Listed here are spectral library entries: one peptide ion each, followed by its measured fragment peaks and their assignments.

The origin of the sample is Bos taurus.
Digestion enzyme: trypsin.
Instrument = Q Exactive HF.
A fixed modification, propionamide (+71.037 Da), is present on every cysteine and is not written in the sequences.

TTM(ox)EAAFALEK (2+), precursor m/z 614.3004
picco 1025.49: 681 y9
picco 961.50: 674 y9-CH4SO
picco 940.51: 464
picco 930.46: 567
picco 878.46: 1713 y8
picco 827.42: 3696
picco 815.44: 418
picco 749.42: 1458 y7
picco 726.38: 10000
picco 678.38: 978 y6
picco 629.33: 1141
picco 607.35: 684 y5
picco 605.81: 370
picco 605.30: 363
picco 596.35: 363
picco 583.29: 1076
picco 582.31: 474
picco 573.30: 521
picco 563.78: 383 y10(2+)
picco 551.29: 403
picco 522.77: 451
picco 513.25: 784 y9(2+)
picco 512.28: 479
picco 502.25: 698
picco 484.24: 748
picco 481.25: 1113 y9-CH4SO(2+)
picco 462.74: 628
picco 460.28: 684 y4
picco 456.24: 398
picco 414.21: 437
picco 403.23: 399
picco 402.27: 383
picco 401.20: 497
picco 389.24: 555 y3
picco 389.17: 463
picco 383.19: 824
picco 363.69: 2369
picco 355.20: 720
picco 348.12: 501 int. M(ox)EA
picco 288.12: 2546
picco 277.08: 756
picco 276.16: 550 y2
picco 270.11: 1476
picco 258.15: 445 y2-H2O
picco 252.17: 483
picco 249.09: 420
picco 217.08: 428
picco 215.14: 1327
picco 212.97: 1230
picco 203.10: 1577 b2
picco 187.14: 1010
picco 187.07: 803
picco 185.09: 672 b2-H2O
picco 175.12: 453
picco 175.11: 1385 a2
picco 167.08: 817
picco 157.10: 894
picco 147.11: 1384 y1
picco 136.08: 734
picco 130.09: 1483 y1-NH3
picco 129.10: 913 y1-H2O
picco 120.08: 443 F immonium
picco 102.06: 483 E immonium
picco 86.10: 2260 L/I immonium
Conf.: 99%

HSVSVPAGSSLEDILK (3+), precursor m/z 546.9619
picco 1134.55: 938
picco 1047.52: 632
picco 1032.55: 586 y10
picco 961.52: 1334 y9
picco 943.52: 344 y9-H2O
picco 904.50: 334 y8
picco 884.46: 696
picco 817.46: 784 y7
picco 770.42: 359
picco 730.44: 788 y6
picco 709.35: 300
picco 657.33: 5063
picco 617.35: 1296 y5
picco 616.31: 1500
picco 575.28: 601
picco 565.31: 787 y11(2+)
picco 560.28: 326
picco 556.31: 421 y11-H2O(2+)
picco 511.26: 355
picco 511.23: 403
picco 510.27: 3123 b5
picco 492.26: 2891 b5-H2O
picco 488.31: 377 y4
picco 482.27: 469 a5
picco 474.25: 482
picco 462.20: 1371
picco 442.17: 306
picco 413.21: 989
picco 411.20: 718 b4
picco 393.19: 867 b4-H2O
picco 382.19: 461
picco 373.28: 353 y3
picco 358.16: 297 int. LED
picco 339.68: 295 b7(2+)
picco 329.17: 367
picco 324.17: 468 b3
picco 304.16: 916 b6(2+)
picco 283.15: 297
picco 278.11: 359
picco 276.15: 428
picco 267.11: 478
picco 260.20: 602 y2
picco 258.15: 471
picco 226.12: 460 int. PAG
picco 225.10: 818 b2
picco 221.09: 490
picco 201.12: 505
picco 193.10: 4092
picco 187.09: 524
picco 185.09: 1013
picco 175.12: 309
picco 173.13: 553
picco 170.06: 829
picco 169.10: 881
picco 159.09: 10000
picco 157.10: 594
picco 147.11: 880 y1
picco 141.10: 726
picco 136.08: 3403
picco 132.08: 708
picco 130.09: 473 y1-NH3
picco 130.07: 395
picco 129.10: 645 y1-H2O
picco 120.08: 927
Conf.: 99%

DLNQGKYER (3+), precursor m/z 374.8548
picco 720.33: 561
picco 652.34: 2846 y5
picco 554.26: 445
picco 531.29: 1140
picco 513.28: 663
picco 504.27: 531 y8(2+)
picco 467.23: 2992 y3
picco 447.73: 3189 y7(2+)
picco 439.21: 2235 y7-NH3(2+)
picco 430.70: 977
picco 430.20: 1072
picco 402.25: 2072
picco 395.69: 716
picco 390.70: 572 y6(2+)
picco 382.19: 2493 y6-NH3(2+)
picco 381.70: 1636 y6-H2O(2+)
picco 379.21: 2954
picco 363.18: 505
picco 358.21: 403
picco 357.22: 1321
picco 356.71: 485
picco 326.67: 823 y5(2+)
picco 304.16: 943 y2
picco 303.18: 4126
picco 298.16: 431 y4(2+)
picco 286.15: 1443 y2-H2O
picco 266.13: 430
picco 258.14: 533
picco 251.15: 2045
picco 243.11: 1335 int. NQ
picco 242.15: 496
picco 229.12: 635 b2
picco 229.10: 854
picco 228.13: 866 int. LN
picco 226.08: 1122
picco 224.64: 470
picco 216.12: 413
picco 211.11: 596 b2-H2O
picco 209.06: 584
picco 201.12: 10000 a2
picco 183.11: 1245
picco 175.12: 4946 y1
picco 173.13: 535
picco 158.09: 589 y1-NH3
picco 157.13: 559
picco 147.11: 2830
picco 141.10: 1042
picco 136.08: 1331 Y immonium
picco 132.08: 2167
picco 130.09: 1036
picco 129.10: 4399
picco 120.08: 742
picco 116.07: 524
picco 112.09: 422 R-NH3 immonium
picco 110.07: 650
picco 104.05: 453
picco 102.06: 1076 E immonium
picco 101.07: 960 Q immonium
picco 89.06: 396
picco 88.04: 2791 a1
picco 87.06: 1471 N immonium
picco 86.10: 5203 L/I immonium
picco 84.08: 2117 K-NH3 immonium
picco 84.04: 1355 E-H2O immonium
Conf.: 99%

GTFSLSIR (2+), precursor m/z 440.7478
picco 855.80: 970
picco 723.43: 1436
picco 722.41: 2598 y6
picco 575.35: 4980 y5
picco 488.32: 2263 y4
picco 375.23: 2886 y3
picco 294.37: 969
picco 235.47: 1068
picco 175.12: 1725 y1
picco 159.08: 2432 b2
picco 147.11: 856
picco 132.40: 892
picco 131.08: 1538 a2
picco 129.10: 918
picco 120.08: 10000 F immonium
picco 113.07: 1420
picco 86.10: 6133 L/I immonium
picco 84.59: 975
picco 84.08: 1197
picco 72.08: 3574
picco 70.07: 2893
picco 69.74: 811
picco 63.09: 888
Conf.: 99%